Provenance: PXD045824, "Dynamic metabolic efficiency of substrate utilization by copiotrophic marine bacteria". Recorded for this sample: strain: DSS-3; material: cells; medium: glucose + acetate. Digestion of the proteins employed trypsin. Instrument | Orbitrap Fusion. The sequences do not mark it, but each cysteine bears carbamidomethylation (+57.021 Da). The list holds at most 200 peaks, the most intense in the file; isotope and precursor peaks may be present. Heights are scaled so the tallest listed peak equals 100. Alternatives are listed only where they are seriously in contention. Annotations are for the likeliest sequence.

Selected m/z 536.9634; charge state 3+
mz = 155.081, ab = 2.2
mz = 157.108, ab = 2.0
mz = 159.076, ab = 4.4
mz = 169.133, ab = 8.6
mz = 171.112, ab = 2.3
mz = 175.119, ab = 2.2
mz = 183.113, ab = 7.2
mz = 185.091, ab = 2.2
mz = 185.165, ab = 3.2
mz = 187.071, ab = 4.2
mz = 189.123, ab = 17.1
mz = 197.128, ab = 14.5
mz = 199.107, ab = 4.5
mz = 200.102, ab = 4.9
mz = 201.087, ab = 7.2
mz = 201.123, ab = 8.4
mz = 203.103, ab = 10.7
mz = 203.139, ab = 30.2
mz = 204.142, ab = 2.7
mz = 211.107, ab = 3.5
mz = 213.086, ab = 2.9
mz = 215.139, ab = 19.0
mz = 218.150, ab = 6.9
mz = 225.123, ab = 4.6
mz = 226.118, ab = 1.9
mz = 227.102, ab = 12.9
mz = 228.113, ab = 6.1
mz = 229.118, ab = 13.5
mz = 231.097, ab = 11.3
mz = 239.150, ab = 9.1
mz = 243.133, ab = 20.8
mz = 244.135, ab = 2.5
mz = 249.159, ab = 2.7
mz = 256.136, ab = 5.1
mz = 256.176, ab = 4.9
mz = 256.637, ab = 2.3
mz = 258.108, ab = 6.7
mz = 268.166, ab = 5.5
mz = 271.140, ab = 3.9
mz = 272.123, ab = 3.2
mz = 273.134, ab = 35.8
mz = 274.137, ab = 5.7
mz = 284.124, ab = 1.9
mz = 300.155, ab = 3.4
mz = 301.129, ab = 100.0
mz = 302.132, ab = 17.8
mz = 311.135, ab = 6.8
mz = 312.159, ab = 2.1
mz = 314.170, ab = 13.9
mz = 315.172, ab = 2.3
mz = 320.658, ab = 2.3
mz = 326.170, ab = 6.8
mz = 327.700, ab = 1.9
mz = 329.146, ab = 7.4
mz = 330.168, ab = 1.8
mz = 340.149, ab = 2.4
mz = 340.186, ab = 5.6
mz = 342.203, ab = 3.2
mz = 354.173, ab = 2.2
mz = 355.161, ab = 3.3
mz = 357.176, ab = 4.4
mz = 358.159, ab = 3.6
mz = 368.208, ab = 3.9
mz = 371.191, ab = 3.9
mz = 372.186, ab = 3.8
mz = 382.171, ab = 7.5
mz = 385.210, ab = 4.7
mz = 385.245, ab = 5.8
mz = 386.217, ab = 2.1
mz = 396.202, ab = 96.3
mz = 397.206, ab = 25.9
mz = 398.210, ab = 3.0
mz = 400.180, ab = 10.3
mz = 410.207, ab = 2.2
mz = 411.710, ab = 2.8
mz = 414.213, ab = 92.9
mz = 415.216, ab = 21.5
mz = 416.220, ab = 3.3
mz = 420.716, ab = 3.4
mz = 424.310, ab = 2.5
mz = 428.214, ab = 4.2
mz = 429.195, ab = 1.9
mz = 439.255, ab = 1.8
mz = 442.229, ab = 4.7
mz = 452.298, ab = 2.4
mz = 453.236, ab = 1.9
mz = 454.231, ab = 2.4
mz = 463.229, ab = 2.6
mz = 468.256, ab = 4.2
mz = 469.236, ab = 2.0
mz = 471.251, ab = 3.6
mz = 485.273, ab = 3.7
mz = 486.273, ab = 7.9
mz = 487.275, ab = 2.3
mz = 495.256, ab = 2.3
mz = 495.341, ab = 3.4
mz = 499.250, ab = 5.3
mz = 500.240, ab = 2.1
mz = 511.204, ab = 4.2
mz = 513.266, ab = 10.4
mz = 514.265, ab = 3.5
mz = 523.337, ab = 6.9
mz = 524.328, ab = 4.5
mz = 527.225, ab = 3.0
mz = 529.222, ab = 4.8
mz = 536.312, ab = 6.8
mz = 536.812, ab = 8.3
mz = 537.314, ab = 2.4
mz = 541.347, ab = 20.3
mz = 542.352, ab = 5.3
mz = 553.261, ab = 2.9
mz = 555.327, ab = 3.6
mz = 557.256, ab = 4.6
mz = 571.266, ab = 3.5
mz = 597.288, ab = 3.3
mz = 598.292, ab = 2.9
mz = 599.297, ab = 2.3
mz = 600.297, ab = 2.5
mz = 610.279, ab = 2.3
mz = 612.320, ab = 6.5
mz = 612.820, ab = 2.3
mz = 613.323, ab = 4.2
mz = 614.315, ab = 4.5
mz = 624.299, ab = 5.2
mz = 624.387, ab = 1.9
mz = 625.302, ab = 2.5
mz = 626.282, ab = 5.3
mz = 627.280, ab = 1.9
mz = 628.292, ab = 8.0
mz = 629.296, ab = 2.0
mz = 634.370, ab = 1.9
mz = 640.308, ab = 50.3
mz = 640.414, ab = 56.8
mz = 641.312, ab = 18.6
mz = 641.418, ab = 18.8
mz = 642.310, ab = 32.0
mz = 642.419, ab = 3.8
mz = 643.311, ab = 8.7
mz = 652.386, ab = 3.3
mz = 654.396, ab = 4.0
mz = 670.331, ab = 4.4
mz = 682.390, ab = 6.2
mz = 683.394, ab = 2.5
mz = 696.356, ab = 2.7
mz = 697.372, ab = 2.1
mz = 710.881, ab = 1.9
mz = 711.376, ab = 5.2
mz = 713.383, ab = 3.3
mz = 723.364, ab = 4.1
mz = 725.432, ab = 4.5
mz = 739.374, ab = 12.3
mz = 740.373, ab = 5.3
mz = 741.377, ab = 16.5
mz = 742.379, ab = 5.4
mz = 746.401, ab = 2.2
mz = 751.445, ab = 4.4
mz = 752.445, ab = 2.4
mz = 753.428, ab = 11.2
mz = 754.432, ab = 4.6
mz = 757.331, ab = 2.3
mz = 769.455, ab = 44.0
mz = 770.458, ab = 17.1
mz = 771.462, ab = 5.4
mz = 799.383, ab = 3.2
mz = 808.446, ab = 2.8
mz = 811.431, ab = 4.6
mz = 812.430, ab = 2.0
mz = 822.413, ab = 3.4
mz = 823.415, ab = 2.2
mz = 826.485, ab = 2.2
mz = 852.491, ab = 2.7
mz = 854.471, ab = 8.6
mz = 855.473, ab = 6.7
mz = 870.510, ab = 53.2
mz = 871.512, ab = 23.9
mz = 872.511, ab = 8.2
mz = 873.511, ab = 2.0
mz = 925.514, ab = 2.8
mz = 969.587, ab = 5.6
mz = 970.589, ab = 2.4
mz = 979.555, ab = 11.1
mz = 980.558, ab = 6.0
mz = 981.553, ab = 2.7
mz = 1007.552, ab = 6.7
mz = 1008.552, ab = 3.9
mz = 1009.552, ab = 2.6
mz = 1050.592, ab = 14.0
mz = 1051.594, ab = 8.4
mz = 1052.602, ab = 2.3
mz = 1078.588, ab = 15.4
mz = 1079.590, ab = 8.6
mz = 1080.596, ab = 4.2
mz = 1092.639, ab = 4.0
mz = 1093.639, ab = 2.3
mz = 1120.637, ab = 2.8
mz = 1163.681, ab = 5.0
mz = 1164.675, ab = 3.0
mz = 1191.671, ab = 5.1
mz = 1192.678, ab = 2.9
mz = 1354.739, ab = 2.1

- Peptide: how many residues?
  Number of residues: 14.

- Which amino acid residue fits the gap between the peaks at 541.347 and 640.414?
  Subtraction gives 99.067, which matches the residue mass of valine (V) (99.068).

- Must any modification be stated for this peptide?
  None to report.

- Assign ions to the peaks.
  * 189.12 = y(2)
* 385.25 = y(4)
* 541.35 = y(5)
* 640.41 = y(6)
* 769.46 = y(7)
* 870.51 = y(8)
* 301.13 = b(2)
* 414.21 = b(3)
* 256.14 = b(4)^2+
* 640.31 = b(5)
* 320.66 = b(5)^2+
* 739.37 = b(6)
* 420.72 = b(7)^2+
* 710.88 = b(12)^2+
* 746.40 = b(13)^2+
* 171.11 = y(2)-H2O
* 751.45 = y(7)-H2O
* 852.49 = y(8)-H2O
* 396.20 = b(3)-H2O
* 822.41 = b(7)-H2O
* 411.71 = b(7)-H2O^2+
* 273.13 = a(2)
* 169.13 = internal-PV-CO
* 183.11 = internal-VT-H2O
* 197.13 = internal-PV
* 199.11 = internal-PE-CO
* 201.12 = internal-VT
* 203.10 = internal-TE-CO
* 211.11 = internal-EV-H2O
* 213.09 = internal-TE-H2O
* 227.10 = internal-PE
* 229.12 = internal-EV
* 231.10 = internal-TE
* 256.18 = internal-VR
* 268.17 = internal-PVA
* 326.17 = internal-PEV
* 330.17 = internal-EVT
* 340.19 = internal-IPE
* 439.26 = internal-IPEV
* 452.30 = internal-VRPV
* 256.64 = b(4)^2+ isotope
* 274.14 = a(2) isotope
* 302.13 = b(2) isotope
* 397.21 = b(3)-H2O isotope
* 398.21 = b(3)-H2O 2nd isotope
* 415.22 = b(3) isotope
* 416.22 = b(3) 2nd isotope
* 542.35 = y(5) isotope
* 641.31 = b(5) isotope
* 641.42 = y(6) isotope
* 642.42 = y(6) 2nd isotope
* 740.37 = b(6) isotope
* 752.45 = y(7)-H2O isotope
* 770.46 = y(7) isotope
* 771.46 = y(7) 2nd isotope
* 823.42 = b(7)-H2O isotope
* 871.51 = y(8) isotope
* 872.51 = y(8) 2nd isotope
* 873.51 = y(8) 3rd isotope

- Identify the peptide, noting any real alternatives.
  HYIPEVTEVRPVAV
Assignment confidence: 0.99
Probable co-eluting peptide: LEAAGAEVELA, charge 2, m/z 536.78; its peaks: y(2) 203.14, b(2) 243.13, b(3) 314.17, b(4) 385.21, b(5) 442.23, b(6) 513.27, b(7) 642.31, b(8) 741.38